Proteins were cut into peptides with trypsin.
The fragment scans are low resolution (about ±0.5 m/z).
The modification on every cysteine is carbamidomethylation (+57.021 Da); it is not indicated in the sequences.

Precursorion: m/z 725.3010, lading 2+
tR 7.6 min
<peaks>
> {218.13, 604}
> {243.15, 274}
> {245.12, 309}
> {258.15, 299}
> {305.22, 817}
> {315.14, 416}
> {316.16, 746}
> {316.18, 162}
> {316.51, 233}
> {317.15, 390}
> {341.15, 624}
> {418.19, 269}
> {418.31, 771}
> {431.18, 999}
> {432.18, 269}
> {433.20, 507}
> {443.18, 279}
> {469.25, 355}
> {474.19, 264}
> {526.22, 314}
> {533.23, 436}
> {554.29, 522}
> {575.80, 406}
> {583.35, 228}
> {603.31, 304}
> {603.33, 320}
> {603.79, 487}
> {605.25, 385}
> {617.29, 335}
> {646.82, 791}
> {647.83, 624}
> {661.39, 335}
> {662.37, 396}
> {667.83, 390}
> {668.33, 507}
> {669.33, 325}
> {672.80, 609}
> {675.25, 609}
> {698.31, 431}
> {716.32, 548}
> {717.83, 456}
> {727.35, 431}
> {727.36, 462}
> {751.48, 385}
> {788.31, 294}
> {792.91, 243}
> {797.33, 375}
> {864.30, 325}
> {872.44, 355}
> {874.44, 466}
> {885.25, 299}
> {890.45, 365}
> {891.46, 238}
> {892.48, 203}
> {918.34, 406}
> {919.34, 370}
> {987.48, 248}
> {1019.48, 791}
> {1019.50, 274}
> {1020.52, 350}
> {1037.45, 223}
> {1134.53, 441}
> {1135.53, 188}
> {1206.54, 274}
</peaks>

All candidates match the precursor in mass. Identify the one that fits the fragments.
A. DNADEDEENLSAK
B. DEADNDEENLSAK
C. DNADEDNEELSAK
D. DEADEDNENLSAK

Option D: DEADEDNENLSAK.

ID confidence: very strong
Identified fragments: 218.13 (y2), 245.12 (b2), 305.22 (y3), 316.16 (b3), 418.31 (y4), 431.18 (b4), 432.18 (b4 isotope), 603.33 (y11^2+), 661.39 (y6), 667.83 (y12^2+), 675.25 (b6), 716.32 (p-18^2+), 890.45 (y8), 891.46 (y8 isotope), 918.34 (b8), 1019.48 (y9), 1134.53 (y10), 1135.53 (y10 isotope)